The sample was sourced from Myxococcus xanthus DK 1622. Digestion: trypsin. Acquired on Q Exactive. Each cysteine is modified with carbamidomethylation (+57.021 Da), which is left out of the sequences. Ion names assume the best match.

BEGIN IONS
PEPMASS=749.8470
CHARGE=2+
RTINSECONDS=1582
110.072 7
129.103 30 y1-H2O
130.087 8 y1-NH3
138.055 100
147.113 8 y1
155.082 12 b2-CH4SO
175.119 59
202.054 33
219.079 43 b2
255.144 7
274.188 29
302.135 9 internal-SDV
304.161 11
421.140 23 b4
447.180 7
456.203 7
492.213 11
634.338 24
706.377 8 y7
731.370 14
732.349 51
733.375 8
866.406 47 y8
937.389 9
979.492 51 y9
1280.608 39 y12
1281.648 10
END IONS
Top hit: AM(ox)SDVICTSSNAVK
ID confidence: high, 90%
Modifications: oxidation on M2
Chemical formula: C59H103N17O24S2
Monoisotopic mass: 1497.6803 Da
Precursor mass error: -0.6 ppm
Share of listed intensity explained: 42%
Backbone bonds with an ion: 6 of 13
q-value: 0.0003
From protein: Quinolinate synthase (nadA, Q1D951)
Location: 122-135
Taxon: Myxococcus xanthus
Observed mass: 1497.679 Da